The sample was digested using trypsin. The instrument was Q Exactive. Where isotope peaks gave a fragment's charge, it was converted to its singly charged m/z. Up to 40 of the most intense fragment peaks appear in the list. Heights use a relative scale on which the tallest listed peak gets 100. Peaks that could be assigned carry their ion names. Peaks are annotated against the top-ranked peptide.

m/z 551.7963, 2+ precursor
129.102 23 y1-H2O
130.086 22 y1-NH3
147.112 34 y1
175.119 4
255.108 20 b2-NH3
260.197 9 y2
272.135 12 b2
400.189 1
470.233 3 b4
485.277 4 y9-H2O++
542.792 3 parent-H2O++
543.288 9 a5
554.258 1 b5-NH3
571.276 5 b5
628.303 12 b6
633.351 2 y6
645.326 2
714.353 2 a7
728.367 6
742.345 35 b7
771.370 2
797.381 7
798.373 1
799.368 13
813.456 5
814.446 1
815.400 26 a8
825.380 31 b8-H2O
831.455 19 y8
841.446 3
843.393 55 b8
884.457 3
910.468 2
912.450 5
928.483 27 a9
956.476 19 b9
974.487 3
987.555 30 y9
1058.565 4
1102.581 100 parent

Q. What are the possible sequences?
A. DRPTTGNTLK
ID confidence: 99%

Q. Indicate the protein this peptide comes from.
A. Calcium uptake protein 1, mitochondrial (MICU1, Q9BPX6), residues 262 to 271.